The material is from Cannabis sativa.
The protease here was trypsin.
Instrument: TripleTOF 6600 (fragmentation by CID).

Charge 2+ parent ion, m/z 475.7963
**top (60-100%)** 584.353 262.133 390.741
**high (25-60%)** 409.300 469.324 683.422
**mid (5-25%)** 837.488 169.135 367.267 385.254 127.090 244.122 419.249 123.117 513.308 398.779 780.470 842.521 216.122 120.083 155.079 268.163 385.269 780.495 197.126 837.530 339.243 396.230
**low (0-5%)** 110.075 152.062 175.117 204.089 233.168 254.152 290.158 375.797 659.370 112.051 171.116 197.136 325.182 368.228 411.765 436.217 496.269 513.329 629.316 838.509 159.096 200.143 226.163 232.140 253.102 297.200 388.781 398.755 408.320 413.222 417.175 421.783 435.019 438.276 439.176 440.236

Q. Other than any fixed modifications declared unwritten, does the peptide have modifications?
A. None to report.

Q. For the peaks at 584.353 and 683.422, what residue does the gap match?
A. The residue mass of valine (V) is 99.068, which matches the gap of 99.069.

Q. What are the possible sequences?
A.
* LGPVAQPIR 99%

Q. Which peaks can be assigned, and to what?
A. 155.079 internal-GP, 169.135 internal-PV-CO, 171.116 b2, 175.117 y1, 197.126 internal-PV, 268.163 b3, 368.228 y3-NH3, 385.254 y3, 390.741 y7++, 419.249 y8++, 438.276 b5, 513.308 y4, 584.353 y5, 683.422 y6, 780.470 y7, 837.488 y8

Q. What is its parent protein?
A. Peptidase A1 domain-containing protein (F8388_023178, A0A7J6HP45), residues 260 to 268; the same sequence is also encoded elsewhere (other genes: 1).

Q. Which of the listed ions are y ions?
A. y1, y3, y4, y5, y6, y7 and y8.

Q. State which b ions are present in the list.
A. b2, b3 and b5.